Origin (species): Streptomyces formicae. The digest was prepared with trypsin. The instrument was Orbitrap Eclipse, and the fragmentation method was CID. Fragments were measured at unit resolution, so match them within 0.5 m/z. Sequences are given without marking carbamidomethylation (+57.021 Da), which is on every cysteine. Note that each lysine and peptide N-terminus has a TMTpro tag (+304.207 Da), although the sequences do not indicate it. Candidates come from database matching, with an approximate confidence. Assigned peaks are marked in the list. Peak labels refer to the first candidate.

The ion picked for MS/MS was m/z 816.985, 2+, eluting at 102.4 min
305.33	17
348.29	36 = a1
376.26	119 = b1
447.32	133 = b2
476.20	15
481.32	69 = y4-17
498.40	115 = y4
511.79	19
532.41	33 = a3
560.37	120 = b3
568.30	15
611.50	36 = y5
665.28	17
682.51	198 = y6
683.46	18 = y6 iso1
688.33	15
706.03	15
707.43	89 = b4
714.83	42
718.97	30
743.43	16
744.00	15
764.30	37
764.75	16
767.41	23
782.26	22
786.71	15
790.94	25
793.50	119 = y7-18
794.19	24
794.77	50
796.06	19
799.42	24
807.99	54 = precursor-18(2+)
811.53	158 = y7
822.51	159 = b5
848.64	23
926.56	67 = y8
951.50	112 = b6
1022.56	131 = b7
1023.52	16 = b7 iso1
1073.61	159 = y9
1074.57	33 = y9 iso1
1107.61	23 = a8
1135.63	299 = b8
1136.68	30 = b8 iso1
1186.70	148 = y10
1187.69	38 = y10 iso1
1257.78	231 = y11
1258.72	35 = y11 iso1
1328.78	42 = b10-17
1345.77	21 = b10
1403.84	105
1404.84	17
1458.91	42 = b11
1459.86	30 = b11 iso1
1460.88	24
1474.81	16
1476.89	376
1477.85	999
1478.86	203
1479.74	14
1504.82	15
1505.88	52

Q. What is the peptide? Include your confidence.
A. AALFDEALPLLR
Match confidence: near certain

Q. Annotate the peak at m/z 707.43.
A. Identity of m/z 707.43: b4 - the first 4 residues (AALF), charge 1+.

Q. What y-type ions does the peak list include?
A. y4, y5, y6, y7, y8, y9, y10 and y11.